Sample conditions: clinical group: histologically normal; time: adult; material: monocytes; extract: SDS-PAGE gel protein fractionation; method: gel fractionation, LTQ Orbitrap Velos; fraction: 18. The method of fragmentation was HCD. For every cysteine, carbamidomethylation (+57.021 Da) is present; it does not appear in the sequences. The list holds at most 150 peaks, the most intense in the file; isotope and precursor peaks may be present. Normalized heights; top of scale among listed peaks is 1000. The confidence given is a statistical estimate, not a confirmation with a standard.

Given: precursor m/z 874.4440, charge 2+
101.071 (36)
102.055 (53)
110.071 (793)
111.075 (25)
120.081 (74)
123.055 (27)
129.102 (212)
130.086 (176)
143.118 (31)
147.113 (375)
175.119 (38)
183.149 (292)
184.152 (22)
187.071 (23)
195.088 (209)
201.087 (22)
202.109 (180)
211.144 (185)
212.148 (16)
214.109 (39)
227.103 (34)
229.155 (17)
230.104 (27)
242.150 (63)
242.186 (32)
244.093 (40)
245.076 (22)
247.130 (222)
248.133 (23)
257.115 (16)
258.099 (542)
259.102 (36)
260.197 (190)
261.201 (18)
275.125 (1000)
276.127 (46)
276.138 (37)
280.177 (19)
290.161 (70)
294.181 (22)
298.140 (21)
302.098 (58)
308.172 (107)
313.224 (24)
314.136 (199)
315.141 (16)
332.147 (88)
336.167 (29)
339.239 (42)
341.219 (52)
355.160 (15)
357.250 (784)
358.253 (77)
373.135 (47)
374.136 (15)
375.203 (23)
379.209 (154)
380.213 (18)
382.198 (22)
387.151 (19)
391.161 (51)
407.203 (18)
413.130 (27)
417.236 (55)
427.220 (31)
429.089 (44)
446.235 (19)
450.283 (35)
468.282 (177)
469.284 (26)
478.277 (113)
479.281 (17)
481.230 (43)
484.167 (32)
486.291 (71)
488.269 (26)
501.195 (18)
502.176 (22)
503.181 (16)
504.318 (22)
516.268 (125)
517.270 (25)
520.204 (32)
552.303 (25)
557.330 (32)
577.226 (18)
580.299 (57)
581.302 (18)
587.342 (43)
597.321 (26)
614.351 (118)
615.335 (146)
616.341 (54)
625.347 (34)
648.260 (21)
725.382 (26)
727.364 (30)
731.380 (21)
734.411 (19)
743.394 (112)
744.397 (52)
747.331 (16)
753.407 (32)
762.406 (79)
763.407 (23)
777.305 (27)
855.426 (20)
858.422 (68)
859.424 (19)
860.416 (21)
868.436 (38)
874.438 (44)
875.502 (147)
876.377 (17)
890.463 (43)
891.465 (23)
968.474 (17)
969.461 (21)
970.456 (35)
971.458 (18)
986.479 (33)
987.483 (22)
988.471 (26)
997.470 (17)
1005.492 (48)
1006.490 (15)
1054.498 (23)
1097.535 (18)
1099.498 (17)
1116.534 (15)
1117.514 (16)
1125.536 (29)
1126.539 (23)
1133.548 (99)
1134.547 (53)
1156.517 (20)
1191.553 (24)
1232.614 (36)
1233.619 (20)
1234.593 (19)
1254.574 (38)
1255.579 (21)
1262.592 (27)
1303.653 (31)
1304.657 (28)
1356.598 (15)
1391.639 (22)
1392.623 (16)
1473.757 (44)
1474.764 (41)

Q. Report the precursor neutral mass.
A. Evaluating 2 × (m/z − 1.00728) gives 1746.873 Da.

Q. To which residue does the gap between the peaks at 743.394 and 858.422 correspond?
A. For a gap of 115.028, the match is aspartate (D), with residue mass 115.027.

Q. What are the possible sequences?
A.
#1 HHGLAVFQDEGAEPLK - 0.99

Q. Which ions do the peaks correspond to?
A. 147.11 y1, 260.20 y2, 357.25 y3, 486.29 y4, 557.33 y5, 614.35 y6, 743.39 y7, 858.42 y8, 986.48 y9, 1133.55 y10, 1232.61 y11, 1303.65 y12, 1473.76 y14, 275.13 b2, 332.15 b3, 516.27 b5, 615.34 b6, 762.41 b7, 890.46 b8, 1005.49 b9, 1191.55 b11, 1262.59 b12, 1391.64 b13, 129.10 y1-H2O, 130.09 y1-NH3, 242.19 y2-H2O, 339.24 y3-H2O, 468.28 y4-H2O, 725.38 y7-H2O, 968.47 y9-H2O, 969.46 y9-NH3, 257.12 b2-H2O, 314.14 b3-H2O, 427.22 b4-H2O, 597.32 b6-H2O, 988.47 b9-NH3, 1117.51 b10-NH3, 247.13 a2, 587.34 a6, 734.41 a7, 1234.59 a12, 874.44 p^2, 183.15 internal-PL-CO, 187.07 internal-EG, 195.09 internal-HG, 201.09 internal-AE, 211.14 internal-PL, 227.10 internal-EP, 242.15 internal-GLA, 244.09 internal-QD, 245.08 internal-DE, 298.14 internal-AEP, 302.10 internal-DEG, 308.17 internal-HGL, 341.22 internal-GLAV, 355.16 internal-GAEP, 373.14 internal-QDE, 375.20 internal-VFQ, 379.21 internal-HGLA, 387.15 internal-EGAE, 391.16 internal-FQD, 520.20 internal-FQDE, 101.07 imm Q, 102.06 imm E, 110.07 imm H, 120.08 imm F, 111.08 imm H+i, 184.15 internal-PL-CO+i, 212.15 internal-PL+i, 248.13 a2+i, 261.20 y2+i, 276.13 b2+i, 315.14 b3-H2O+i, 358.25 y3+i, 374.14 internal-QDE+i, 380.21 internal-HGLA+i, 469.28 y4-H2O+i, 517.27 b5+i, 616.34 b6+i, 744.40 y7+i, 763.41 b7+i, 859.42 y8+i, 891.47 b8+i, 987.48 y9+i, 1006.49 b9+i, 1134.55 y10+i, 1233.62 y11+i, 1304.66 y12+i, 1474.76 y14+i